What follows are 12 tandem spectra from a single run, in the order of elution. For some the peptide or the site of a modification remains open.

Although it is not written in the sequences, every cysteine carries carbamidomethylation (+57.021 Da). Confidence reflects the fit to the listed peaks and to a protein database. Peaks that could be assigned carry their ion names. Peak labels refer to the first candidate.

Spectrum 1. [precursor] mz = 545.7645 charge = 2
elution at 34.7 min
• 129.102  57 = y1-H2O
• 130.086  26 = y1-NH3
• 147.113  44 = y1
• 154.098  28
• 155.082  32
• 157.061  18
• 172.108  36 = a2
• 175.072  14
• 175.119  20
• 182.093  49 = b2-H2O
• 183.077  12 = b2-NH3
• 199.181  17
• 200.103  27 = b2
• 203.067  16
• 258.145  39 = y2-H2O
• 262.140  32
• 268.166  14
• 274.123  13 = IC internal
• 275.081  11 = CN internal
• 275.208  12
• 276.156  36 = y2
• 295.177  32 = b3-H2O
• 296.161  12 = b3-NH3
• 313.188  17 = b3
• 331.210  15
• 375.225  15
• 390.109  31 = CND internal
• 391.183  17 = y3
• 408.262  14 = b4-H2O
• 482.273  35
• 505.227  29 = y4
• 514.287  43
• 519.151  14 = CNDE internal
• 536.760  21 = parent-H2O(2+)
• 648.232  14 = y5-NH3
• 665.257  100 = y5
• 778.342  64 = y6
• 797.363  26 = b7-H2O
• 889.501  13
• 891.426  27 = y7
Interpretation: QAIICNDEK
Estimated confidence: 0.99
Theoretical neutral mass: 1089.5125 Da
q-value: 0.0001
Precursor neutral mass: 1089.514 Da

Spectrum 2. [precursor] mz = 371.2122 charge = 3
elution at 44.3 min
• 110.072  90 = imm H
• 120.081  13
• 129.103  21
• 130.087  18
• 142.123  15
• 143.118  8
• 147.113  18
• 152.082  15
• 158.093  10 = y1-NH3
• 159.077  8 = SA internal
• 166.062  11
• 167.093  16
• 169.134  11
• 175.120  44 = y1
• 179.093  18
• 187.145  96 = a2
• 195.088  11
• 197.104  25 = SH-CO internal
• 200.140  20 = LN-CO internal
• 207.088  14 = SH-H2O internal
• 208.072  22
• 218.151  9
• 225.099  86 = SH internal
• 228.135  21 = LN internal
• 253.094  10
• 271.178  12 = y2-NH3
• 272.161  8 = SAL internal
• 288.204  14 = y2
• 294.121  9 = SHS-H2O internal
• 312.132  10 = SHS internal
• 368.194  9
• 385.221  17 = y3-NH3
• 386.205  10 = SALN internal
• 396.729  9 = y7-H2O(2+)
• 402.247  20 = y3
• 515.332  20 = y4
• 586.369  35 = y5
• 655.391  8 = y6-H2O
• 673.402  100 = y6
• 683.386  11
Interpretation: TISHSALNIR
Estimated confidence: 0.99
Theoretical neutral mass: 1110.6146 Da
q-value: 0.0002
Precursor neutral mass: 1110.615 Da

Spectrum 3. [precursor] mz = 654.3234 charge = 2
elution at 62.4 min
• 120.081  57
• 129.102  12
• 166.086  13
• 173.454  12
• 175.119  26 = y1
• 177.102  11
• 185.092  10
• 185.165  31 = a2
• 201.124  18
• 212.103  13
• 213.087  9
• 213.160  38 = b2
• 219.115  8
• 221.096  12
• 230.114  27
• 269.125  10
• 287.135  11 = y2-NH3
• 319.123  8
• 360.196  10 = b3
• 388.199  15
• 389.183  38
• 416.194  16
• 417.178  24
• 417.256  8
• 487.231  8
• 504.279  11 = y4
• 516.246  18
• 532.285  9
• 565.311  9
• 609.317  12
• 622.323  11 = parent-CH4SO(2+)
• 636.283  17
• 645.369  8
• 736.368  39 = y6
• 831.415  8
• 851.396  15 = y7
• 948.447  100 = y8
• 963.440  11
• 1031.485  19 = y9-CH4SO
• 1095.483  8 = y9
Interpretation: IVM(ox)PDTMSIER
Estimated confidence: 0.99
Theoretical neutral mass: 1306.6261 Da
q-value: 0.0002
Precursor neutral mass: 1306.632 Da

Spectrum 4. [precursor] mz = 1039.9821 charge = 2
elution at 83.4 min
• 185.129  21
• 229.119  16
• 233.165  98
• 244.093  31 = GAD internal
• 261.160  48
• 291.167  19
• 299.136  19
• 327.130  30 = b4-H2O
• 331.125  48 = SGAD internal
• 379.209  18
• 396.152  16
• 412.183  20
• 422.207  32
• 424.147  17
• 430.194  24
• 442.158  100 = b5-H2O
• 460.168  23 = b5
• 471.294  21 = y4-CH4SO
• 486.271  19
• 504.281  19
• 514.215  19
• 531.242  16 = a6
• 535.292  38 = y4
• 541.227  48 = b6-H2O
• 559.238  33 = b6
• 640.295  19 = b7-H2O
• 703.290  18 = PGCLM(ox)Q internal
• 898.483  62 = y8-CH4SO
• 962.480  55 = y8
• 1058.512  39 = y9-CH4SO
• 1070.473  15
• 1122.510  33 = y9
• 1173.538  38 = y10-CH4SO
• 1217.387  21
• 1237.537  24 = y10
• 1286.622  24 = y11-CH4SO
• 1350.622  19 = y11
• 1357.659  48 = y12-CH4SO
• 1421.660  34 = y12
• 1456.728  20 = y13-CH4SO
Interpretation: ESGADVVALDCPGCLM(ox)QIK
Estimated confidence: 0.90
Theoretical neutral mass: 2077.9482 Da
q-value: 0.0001
Precursor neutral mass: 2077.950 Da

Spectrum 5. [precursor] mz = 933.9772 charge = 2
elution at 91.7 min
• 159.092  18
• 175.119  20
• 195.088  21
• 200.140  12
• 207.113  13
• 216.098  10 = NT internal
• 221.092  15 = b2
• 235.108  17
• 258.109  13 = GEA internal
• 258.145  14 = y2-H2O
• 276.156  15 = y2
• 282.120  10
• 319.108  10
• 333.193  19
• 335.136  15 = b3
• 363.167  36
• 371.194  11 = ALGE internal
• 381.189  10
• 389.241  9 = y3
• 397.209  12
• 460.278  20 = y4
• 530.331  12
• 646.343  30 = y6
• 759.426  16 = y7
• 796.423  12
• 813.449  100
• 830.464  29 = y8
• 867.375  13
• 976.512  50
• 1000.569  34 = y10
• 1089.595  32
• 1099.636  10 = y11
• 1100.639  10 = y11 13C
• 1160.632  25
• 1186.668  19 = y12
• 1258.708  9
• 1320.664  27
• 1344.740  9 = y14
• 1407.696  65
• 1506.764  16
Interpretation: YGNTSSASVGIALGEAIEK
Estimated confidence: 0.70
Alternatives: YGNTSSASVGIALGEALEK - 0.25
Mass alone cannot separate the I and L versions.
Precursor neutral mass: 1865.940 Da
Looks chimeric with: YAQVSCALYPGELIER [z=2] - y1 175.12, b2 235.11, b3 363.17, y4 530.33, y7 813.45, y8 976.51, y9 1089.60, y10 1160.63, y11 1320.66, y12 1407.70, y13 1506.76

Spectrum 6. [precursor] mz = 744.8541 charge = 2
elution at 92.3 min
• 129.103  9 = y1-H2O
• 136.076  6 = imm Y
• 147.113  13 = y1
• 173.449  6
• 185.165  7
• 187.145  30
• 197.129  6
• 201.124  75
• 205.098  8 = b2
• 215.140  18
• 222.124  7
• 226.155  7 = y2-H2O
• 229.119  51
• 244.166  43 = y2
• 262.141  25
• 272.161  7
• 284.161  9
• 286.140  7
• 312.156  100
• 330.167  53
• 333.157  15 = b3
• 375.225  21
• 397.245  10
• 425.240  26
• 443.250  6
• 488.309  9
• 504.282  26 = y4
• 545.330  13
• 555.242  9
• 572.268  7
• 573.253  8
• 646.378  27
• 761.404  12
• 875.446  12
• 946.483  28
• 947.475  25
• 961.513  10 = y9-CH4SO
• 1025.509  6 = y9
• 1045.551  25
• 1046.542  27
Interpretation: FGQMGFM(ox)GLPYPK
Estimated confidence: 0.85
Theoretical neutral mass: 1487.6941 Da
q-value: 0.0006
Precursor neutral mass: 1487.694 Da
Looks chimeric with: DLTIVANDTGLIDK [z=2] - b2 229.12, y2 262.14, b3 330.17, y3 375.23, b4 443.25, y4 488.31, y5 545.33, y6 646.38, y7 761.40, y8 875.45, y9 946.48, y10 1045.55

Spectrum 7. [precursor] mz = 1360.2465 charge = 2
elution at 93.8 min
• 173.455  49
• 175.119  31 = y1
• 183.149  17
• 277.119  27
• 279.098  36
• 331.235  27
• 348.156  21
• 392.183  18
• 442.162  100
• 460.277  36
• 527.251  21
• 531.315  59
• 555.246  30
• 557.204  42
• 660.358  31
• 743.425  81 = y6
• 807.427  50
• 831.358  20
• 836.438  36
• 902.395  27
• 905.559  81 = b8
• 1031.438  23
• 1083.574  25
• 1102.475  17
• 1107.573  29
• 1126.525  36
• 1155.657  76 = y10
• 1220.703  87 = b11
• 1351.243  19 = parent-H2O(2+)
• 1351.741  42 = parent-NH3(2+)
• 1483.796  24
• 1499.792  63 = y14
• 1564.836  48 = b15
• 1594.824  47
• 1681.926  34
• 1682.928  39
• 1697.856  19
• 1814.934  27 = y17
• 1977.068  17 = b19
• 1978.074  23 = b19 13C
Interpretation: KVIVPRPDISDSAADVLAEPIVVCR
Estimated confidence: 0.60
Precursor neutral mass: 2718.478 Da

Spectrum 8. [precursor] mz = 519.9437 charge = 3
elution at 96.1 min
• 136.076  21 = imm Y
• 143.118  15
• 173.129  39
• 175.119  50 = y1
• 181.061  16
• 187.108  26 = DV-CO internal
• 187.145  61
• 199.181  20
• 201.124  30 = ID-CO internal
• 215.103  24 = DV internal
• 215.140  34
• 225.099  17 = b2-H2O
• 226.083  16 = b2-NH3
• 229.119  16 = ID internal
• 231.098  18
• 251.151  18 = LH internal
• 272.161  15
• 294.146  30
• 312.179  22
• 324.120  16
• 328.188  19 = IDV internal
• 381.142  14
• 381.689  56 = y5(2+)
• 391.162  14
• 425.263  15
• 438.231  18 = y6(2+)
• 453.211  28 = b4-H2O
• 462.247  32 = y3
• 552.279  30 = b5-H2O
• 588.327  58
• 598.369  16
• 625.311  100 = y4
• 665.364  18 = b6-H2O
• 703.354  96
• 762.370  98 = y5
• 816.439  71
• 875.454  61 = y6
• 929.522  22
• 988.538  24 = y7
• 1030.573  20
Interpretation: QNIDVILHYTWR
Estimated confidence: 0.99
Theoretical neutral mass: 1556.8100 Da
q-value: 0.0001
Precursor neutral mass: 1556.809 Da

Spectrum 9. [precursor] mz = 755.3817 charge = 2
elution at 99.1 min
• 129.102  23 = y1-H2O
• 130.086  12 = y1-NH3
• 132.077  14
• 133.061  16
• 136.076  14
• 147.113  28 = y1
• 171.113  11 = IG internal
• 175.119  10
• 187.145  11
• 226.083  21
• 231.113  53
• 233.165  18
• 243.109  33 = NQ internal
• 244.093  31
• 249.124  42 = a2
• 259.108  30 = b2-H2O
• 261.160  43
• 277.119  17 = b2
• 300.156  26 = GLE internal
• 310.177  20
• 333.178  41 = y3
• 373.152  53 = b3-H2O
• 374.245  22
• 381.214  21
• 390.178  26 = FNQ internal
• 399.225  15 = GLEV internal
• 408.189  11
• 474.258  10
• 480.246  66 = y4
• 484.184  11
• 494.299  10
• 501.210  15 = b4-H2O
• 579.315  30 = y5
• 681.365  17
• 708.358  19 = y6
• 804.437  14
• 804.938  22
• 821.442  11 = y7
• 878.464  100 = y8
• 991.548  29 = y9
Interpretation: EFNQIGLEVFGEK
Estimated confidence: 0.99
Theoretical neutral mass: 1508.7511 Da
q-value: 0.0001
Precursor neutral mass: 1508.749 Da

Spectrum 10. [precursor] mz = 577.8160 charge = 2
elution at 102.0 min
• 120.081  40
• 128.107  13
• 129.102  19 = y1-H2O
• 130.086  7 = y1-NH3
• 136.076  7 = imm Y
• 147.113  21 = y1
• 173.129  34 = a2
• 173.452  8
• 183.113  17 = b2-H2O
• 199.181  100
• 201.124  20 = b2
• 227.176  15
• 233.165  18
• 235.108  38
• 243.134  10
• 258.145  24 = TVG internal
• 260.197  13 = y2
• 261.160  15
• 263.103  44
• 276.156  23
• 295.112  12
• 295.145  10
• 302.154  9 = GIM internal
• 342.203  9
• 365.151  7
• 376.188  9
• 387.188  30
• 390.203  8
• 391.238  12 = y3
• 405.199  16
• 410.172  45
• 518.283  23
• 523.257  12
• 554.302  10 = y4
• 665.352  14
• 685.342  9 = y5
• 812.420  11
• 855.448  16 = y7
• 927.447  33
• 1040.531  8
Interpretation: VTVGIMYMLK
Estimated confidence: 0.90
Theoretical neutral mass: 1153.6239 Da
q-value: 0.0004
Precursor neutral mass: 1153.617 Da
Looks chimeric with: IIDFFLEEK [z=2] - b2 227.18, y2 276.16, b3 342.20, y3 405.20, y4 518.28, y5 665.35, y6 812.42, y7 927.45, y8 1040.53

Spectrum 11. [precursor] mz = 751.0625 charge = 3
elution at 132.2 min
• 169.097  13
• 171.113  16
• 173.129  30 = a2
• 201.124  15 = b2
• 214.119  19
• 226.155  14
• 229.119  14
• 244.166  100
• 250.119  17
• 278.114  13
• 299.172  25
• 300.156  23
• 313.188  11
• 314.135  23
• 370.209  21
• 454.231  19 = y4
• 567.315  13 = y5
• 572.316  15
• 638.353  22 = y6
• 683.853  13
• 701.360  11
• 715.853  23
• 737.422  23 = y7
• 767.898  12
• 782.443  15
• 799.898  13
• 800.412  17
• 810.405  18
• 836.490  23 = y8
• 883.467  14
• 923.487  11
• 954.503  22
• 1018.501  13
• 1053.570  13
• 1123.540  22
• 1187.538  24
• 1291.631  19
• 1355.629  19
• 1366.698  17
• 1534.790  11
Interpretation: SLSDSELLEVENVVVALGYSK
Estimated confidence: 0.90
Theoretical neutral mass: 2250.1631 Da
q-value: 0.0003
Precursor neutral mass: 2250.166 Da

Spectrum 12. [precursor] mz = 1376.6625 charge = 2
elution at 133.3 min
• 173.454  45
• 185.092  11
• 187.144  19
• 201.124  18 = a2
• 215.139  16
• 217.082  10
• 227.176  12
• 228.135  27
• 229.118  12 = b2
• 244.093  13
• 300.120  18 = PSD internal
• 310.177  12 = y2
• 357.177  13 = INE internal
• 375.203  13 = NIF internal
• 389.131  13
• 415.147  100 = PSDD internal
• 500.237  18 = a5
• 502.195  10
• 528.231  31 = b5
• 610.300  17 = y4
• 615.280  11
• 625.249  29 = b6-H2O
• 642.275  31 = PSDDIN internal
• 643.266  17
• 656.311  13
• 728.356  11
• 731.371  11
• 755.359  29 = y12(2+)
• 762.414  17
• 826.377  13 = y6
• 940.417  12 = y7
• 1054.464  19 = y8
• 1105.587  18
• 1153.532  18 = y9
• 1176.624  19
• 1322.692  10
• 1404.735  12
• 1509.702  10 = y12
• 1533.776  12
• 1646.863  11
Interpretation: DLPSDDINIFINEIVNNSENWYK
Estimated confidence: 0.90
Theoretical neutral mass: 2751.3028 Da
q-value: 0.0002
Precursor neutral mass: 2751.310 Da

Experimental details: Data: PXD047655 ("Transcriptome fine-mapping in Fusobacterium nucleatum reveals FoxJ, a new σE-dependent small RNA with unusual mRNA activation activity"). Material from Fusobacterium nucleatum subsp. nucleatum ATCC 23726 was analysed. The study maps transcript 5' and 3' ends in Fusobacterium nucleatum and characterises FoxJ, a sigma E-dependent small RNA. Proteomics compared cells overexpressing FoxJ from a plasmid with empty-plasmid controls, by analysis of an excised SDS gel band and by label-free total proteome analysis. Sample details: strain: ATCC 23726; material: cells; genome: NZ_CP028109.1. Digest: trypsin. Setup: Orbitrap Fusion, HCD.